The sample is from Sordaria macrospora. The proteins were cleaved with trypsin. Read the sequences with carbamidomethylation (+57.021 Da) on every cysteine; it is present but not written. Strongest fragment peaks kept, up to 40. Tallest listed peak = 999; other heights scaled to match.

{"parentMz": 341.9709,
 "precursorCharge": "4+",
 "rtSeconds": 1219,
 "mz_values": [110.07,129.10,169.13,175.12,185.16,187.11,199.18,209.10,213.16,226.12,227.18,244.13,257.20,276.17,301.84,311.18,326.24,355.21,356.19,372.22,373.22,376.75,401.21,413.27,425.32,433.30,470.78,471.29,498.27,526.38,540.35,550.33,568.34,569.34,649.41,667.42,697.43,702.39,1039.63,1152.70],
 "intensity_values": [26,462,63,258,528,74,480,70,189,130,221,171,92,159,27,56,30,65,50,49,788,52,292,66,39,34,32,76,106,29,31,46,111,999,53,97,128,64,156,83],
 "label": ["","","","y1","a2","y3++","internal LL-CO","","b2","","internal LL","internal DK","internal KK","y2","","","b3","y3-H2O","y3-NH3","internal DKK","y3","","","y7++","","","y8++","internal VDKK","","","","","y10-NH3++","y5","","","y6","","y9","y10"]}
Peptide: VLLVDKKPVPTR
ID confidence: 0.99
Mods: none | Chemical formula: C63H113N17O16 | Precursor error: -0.5 ppm | Backbone bonds with an ion: 9 of 11 | Organism: Sordaria macrospora | Neutral mass: 1363.854 Da | Residues the ladder does not order: V1-L2, P8-V9